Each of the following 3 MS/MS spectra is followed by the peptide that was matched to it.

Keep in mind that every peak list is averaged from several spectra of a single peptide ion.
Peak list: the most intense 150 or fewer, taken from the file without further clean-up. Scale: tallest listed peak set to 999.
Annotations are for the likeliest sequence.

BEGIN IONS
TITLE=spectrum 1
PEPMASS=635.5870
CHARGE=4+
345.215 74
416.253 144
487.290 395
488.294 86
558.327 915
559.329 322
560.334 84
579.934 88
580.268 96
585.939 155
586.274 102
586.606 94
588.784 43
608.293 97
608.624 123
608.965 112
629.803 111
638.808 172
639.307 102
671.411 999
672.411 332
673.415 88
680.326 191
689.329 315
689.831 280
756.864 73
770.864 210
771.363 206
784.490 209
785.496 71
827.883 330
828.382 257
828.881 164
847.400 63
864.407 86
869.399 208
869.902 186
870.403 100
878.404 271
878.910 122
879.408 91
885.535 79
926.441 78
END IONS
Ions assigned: y3 345.215, y4 416.253, y5 487.290, y6 558.327, y7 671.411, y8 784.490, y9 885.535, b12(2+) 638.808, b13(2+) 689.329, b14(2+) 770.864, b15(2+) 827.883, b16(2+) 878.404, b16(3+) 585.939, b12-H2O(2+) 629.803, b13-H2O(2+) 680.326, b16-H2O(2+) 869.399, b17-NH3(2+) 926.441, y5+i 488.294, y6+i 559.329, y6+2i 560.334, b16(3+)+i 586.274, b16(3+)+2i 586.606, b12(2+)+i 639.307, y7+i 672.411, y7+2i 673.415, b13(2+)+i 689.831, b14(2+)+i 771.363, y8+i 785.496, b15(2+)+i 828.382, b15(2+)+2i 828.881, b16-H2O(2+)+i 869.902, b16-H2O(2+)+2i 870.403, b16(2+)+i 878.910, b16(2+)+2i 879.408
Best candidate: HDASPSVRPDLTTYNTLLAAAAVR, probability 0.90
Share of listed intensity explained: 91%

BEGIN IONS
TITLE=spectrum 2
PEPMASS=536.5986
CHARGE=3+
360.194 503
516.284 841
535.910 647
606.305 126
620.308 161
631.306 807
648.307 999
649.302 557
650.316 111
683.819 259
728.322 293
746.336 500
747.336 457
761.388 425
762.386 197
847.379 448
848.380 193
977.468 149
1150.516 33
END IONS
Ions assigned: y3 360.194, y5 516.284, y6 631.306, y7 746.336, y8 847.379, b5 648.307, b6 761.388, b8 977.468, y7-H2O 728.322, a5 620.308, b5+i 649.302, b5+2i 650.316, y7+i 747.336, b6+i 762.386, y8+i 848.380
Best candidate: KWADFLTDDGVQGR, probability 0.90
Share of listed intensity explained: 86%

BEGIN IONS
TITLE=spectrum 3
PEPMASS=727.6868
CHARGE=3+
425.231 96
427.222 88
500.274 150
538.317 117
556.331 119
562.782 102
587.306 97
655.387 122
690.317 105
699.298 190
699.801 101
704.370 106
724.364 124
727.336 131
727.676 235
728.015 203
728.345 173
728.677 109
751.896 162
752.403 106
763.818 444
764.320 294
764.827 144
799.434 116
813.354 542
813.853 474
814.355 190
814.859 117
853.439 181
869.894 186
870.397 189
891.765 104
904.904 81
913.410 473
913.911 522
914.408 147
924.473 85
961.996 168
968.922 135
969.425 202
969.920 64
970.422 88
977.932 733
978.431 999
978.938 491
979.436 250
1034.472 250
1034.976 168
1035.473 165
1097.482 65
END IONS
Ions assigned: y4 500.274, y5 587.306, y6 724.364, y9 1097.482, y11(2+) 699.298, y12(2+) 763.818, y13(2+) 813.354, y14(2+) 869.894, y15(2+) 913.410, y16(2+) 977.932, y17(2+) 1034.472, b5 556.331, b6 655.387, y15-NH3(2+) 904.904, y16-H2O(2+) 968.922, y16-NH3(2+) 969.425, b4-H2O 425.231, b5-H2O 538.317, parent(3+) 727.676, y11(2+)+i 699.801, parent(3+)+i 728.015, parent(3+)+2i 728.345, parent(3+)+3i 728.677, y12(2+)+i 764.320, y12(2+)+2i 764.827, y13(2+)+i 813.853, y13(2+)+2i 814.355, y13(2+)+3i 814.859, y14(2+)+i 870.397, y15(2+)+i 913.911, y15(2+)+2i 914.408, y16-NH3(2+)+i 969.920, y16-NH3(2+)+2i 970.422, y16(2+)+i 978.431, y16(2+)+2i 978.938, y16(2+)+3i 979.436, y17(2+)+i 1034.976, y17(2+)+2i 1035.473
Best candidate: ILESLVENWDEEHSPEVR, probability 0.99
Share of listed intensity explained: 86%

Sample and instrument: Taxonomy: Zea mays. Fragmentation = CID.